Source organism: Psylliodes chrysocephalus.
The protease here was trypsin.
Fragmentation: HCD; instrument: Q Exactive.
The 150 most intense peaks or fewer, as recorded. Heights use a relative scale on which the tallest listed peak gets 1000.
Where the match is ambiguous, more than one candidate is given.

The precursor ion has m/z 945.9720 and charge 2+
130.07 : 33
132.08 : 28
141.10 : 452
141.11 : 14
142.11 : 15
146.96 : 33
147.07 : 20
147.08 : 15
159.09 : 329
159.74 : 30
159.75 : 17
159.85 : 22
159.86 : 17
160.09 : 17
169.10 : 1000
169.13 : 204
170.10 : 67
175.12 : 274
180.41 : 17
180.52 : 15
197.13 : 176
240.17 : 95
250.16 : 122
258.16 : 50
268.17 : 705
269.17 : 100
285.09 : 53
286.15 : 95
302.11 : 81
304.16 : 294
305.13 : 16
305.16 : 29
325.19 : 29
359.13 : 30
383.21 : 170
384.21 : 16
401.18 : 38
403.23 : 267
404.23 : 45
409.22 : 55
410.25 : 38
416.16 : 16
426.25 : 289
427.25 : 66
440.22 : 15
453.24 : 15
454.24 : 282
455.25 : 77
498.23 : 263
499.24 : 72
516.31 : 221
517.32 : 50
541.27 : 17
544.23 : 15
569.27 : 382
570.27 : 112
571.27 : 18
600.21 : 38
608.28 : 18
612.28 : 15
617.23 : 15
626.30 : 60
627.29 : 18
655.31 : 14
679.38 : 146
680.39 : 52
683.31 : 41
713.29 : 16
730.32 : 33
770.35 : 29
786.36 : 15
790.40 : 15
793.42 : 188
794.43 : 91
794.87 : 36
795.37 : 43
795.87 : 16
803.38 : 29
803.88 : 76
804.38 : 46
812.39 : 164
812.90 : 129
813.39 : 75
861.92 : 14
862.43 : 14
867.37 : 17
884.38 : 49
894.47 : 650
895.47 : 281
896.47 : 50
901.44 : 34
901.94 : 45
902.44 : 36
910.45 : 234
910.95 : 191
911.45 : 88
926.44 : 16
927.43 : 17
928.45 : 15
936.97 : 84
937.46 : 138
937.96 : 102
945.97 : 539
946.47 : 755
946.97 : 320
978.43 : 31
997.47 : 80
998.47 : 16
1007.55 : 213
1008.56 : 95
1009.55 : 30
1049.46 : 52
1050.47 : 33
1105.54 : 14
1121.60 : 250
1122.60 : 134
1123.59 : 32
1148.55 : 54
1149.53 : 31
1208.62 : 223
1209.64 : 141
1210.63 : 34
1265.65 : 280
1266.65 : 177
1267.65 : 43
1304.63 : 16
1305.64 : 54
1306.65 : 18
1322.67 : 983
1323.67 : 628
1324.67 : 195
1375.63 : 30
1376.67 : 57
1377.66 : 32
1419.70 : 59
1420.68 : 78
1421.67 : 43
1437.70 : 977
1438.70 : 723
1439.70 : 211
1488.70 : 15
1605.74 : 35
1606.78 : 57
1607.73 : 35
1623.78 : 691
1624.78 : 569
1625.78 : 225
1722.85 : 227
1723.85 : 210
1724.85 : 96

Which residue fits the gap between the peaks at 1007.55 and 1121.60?
Gap: 114.05 | Match: asparagine (N) | Residue mass: 114.04

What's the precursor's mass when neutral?
By the relation M = (m/z − 1.00728) × 2, M is 1889.929 Da.

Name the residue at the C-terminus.
Arginine, i.e. R.

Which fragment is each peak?
a_2 (141.10) | a_2 13C (142.11) | imm(W) (159.09) | b_2 (169.10) | internal PV-CO (169.13) | b_2 13C (170.10) | y_1 (175.12) | internal PV (197.13) | a_3 (240.17) | b_3-H2O (250.16) | b_3 (268.17) | b_3 13C (269.17) | y_2-H2O (286.15) | internal WD (302.11) | y_2 (304.16) | y_2 13C (305.16) | internal WDG (359.13) | internal PVW (383.21) | internal VWD (401.18) | y_3 (403.23) | y_3 13C (404.23) | internal WDGG (416.16) | a_4 (426.25) | a_4 13C (427.25) | b_4 (454.24) | b_4 13C (455.25) | internal PVWD (498.23) | internal PVWD 13C (499.24) | y_4 (516.31) | y_4 13C (517.32) | b_5 (569.27) | b_5 13C (570.27) | b_5 13C2 (571.27) | b_6-H2O (608.28) | b_6 (626.30) | y_5 (679.38) | b_7 (683.31) | b_8 (770.35) | y_6 (793.42) | y_6 13C (794.43) | y_14-H2O^2 (803.38) | y_14-NH3^2 (803.88) | y_14-NH3^2 13C (804.38) | y_14^2 (812.39) | y_14^2 13C (812.90) | y_15^2 (861.92) | y_15^2 13C (862.43) | b_9 (884.38) | y_7 (894.47) | y_7 13C (895.47) | y_7 13C2 (896.47) | y_16-H2O^2 (901.44) | y_16-NH3^2 (901.94) | y_16^2 (910.45) | y_16^2 13C (910.95) | y_16^2 13C2 (911.45) | precursor-H2O^2 (936.97) | precursor-NH3^2 (937.46) | precursor-NH3^2 13C (937.96) | precursor^2 (945.97) | precursor^2 13C (946.47) | precursor^2 13C2 (946.97) | b_10 (997.47) | y_8 (1007.55) | y_8 13C (1008.56) | y_9 (1121.60) | y_9 13C (1122.60) | y_10 (1208.62) | y_10 13C (1209.64) | y_11 (1265.65) | y_11 13C (1266.65) | y_11 13C2 (1267.65) | y_12-NH3 (1305.64) | y_12-NH3 13C (1306.65) | y_12 (1322.67) | y_12 13C (1323.67) | y_12 13C2 (1324.67) | b_13 (1375.63) | y_13-H2O (1419.70) | y_13 (1437.70) | y_13 13C (1438.70) | y_13 13C2 (1439.70) | b_14 (1488.70) | y_14 (1623.78) | y_14 13C (1624.78) | y_14 13C2 (1625.78) | y_15 (1722.85) | y_15 13C (1723.85) | y_15 13C2 (1724.85)

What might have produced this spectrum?
  APVWDGGSNITNYLVER (very high, 99%)

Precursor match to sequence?
Computed m/z 945.9709, giving +1.2 ppm error.

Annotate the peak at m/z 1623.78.
At m/z 1623.78 the ion is y_14, which denotes the last 14 residues (WDGGSNITNYLVER), charge 1+.

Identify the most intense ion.
The peak at m/z 169.10 is assigned to b_2, which represents the first 2 residues (AP), charge 1+.